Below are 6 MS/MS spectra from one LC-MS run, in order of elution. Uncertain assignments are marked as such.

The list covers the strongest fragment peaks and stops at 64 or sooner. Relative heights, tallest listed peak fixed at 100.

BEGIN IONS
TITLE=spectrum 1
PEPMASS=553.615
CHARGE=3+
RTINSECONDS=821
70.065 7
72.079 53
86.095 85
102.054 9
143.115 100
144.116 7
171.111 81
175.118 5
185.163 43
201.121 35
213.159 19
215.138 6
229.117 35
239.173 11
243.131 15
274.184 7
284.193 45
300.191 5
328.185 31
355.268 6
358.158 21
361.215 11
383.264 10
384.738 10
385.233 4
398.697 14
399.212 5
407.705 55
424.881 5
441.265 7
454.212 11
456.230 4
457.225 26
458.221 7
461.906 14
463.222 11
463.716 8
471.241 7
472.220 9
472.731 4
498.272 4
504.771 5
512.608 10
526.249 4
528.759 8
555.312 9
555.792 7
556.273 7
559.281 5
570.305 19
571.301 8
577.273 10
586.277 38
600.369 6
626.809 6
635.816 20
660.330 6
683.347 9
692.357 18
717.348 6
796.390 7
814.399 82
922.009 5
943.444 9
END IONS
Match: not identified
Measured neutral mass: 1657.823 Da

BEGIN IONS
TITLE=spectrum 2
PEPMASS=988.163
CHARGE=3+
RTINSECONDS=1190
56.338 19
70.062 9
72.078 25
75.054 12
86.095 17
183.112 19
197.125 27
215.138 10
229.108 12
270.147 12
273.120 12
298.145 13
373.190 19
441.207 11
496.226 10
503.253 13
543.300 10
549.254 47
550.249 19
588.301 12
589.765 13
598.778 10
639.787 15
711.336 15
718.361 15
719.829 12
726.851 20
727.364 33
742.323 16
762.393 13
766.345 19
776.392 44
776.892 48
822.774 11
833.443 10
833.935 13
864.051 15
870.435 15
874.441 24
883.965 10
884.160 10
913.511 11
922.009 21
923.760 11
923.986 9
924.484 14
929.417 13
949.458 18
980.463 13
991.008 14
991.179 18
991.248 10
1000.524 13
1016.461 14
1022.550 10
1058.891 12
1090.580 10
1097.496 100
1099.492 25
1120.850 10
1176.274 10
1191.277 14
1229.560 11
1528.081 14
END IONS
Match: no reliable match
Measured neutral mass: 2961.467 Da

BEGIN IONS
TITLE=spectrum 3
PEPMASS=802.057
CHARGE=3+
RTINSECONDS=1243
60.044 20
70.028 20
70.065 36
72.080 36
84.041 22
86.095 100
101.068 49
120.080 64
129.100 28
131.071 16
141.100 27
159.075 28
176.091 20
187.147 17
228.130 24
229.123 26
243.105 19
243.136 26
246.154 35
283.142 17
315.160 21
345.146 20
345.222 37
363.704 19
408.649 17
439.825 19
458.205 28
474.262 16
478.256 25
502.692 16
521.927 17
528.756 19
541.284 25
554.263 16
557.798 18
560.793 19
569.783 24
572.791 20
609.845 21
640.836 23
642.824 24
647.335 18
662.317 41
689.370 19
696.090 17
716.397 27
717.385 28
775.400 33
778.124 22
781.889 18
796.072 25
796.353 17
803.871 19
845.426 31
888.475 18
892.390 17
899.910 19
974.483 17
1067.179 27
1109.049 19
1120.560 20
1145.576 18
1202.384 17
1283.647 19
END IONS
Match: FVHLLDQ(deam)SDLDFQEELEVAR
ID confidence: speculative
Competing matches: FVHLLDQSDLDFQEELEVAR at M+1 (speculative); FVHLLDQSDLDFQ(deam)EELEVAR (speculative)
Measured neutral mass: 2403.149 Da
Assigned peaks (first sequence): L/I immonium = 86.095 | F immonium = 120.080 | y3 = 345.222 | V immonium = 72.080 | y2 = 246.154 | y7 = 845.426 | y6 = 716.397 | y4-NH3(2+) = 229.123 | precursor-H2O(3+) = 796.072 | y9 = 1120.560 | S immonium = 60.044 | b9(2+) = 528.756 | y9(2+) = 560.793 | y4 = 474.262

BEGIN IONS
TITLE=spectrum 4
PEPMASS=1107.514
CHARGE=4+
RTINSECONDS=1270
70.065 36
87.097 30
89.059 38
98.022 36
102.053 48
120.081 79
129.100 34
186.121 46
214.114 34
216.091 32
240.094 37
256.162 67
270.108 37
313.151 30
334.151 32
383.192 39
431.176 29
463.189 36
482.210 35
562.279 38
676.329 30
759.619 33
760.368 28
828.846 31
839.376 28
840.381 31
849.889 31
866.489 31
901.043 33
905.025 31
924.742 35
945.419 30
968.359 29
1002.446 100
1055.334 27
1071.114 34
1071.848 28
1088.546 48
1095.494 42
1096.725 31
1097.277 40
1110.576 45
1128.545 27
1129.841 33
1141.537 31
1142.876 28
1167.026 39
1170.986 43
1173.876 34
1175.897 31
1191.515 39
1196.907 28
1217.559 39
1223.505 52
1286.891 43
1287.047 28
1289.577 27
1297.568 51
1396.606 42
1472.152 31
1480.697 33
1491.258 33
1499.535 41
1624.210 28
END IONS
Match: FWEVISDEHGIDPTGTYHGDSDLQLERINVYYNEATGGK at M+1
ID confidence: speculative
Competing matches: FWEVISDEHGIDPTGTYHGDSDLQLERIN(deam)VYYNEATGGK (speculative); FWEVISDEHGIDPTGTYHGDSDLQ(deam)LERINVYYNEATGGK (speculative)
Measured neutral mass: 4426.027 Da (M+1 peak)
Assigned peaks (first sequence): y9 = 1002.446 | F immonium = 120.081 | E immonium = 102.053 | y2-H2O = 186.121 | y6 = 562.279 | b3 = 463.189 | P immonium = 70.065 | y1-H2O = 129.100 | b2 = 334.151 | y8 iso1 = 840.381 | y7 = 676.329 | y8 = 839.376

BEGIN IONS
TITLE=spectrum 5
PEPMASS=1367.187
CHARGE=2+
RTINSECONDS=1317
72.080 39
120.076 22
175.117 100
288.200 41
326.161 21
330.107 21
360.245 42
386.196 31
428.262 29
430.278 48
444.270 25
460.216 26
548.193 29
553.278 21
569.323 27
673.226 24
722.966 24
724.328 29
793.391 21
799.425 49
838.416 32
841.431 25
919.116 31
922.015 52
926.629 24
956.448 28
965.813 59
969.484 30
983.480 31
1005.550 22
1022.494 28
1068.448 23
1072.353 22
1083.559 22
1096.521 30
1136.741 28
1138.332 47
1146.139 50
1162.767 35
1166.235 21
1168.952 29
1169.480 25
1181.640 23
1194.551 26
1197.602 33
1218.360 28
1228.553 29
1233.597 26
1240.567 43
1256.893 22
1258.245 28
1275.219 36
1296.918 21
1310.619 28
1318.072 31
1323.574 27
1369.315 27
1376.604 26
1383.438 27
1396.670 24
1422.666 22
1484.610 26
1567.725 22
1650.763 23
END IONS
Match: VVLDGEEVQIDILDTAGQEDYAAIR at M+1
ID confidence: tentative
Measured neutral mass: 2732.359 Da (M+1 peak)
Assigned peaks: y1 = 175.117 | y4 = 430.278 | y2 = 288.200 | V immonium = 72.080 | b11 = 1197.602 | b9 = 969.484 | y9 = 1022.494 | b8 = 841.431 | y13 = 1422.666

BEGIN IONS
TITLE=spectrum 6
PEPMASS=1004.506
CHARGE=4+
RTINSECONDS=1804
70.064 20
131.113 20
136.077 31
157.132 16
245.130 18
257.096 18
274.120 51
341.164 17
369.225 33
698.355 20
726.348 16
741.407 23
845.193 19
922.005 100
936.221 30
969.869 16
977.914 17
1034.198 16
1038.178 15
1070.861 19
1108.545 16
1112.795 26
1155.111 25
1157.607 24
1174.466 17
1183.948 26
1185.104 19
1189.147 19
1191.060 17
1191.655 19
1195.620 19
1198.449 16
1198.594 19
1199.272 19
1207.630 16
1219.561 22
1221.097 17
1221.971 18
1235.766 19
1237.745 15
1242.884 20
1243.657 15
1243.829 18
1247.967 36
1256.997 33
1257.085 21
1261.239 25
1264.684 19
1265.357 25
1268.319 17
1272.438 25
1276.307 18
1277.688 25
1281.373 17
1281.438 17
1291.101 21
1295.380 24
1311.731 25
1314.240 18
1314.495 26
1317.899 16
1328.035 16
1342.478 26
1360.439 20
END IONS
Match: no peptide assigned
Measured neutral mass: 4013.995 Da

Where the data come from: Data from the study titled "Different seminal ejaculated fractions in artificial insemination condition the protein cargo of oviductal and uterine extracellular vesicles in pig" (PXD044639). Taxon: Sus scrofa domesticus. Sows were inseminated with one of three cumulative boar ejaculate fractions (F1 sperm-rich fraction; F2 F1 plus intermediate fraction; F3 F2 plus post-sperm-rich fraction) or left non-inseminated as controls, with five sows per group. Six days later, extracellular vesicles were isolated from oviductal and uterine flushings and their protein cargo was profiled. These runs appear to be oviductal samples, with the four groups coded A–D. Experimental condition: strain: Large White x Landrace crossbred sows; time: day 6 after onset of estrus or insemination; method: Agilent 6550 Q-TOF, reversed-phase C18, positive ESI, auto MS/MS. The protein sample was treated with trypsin for digestion. Fragmentation technique: CID.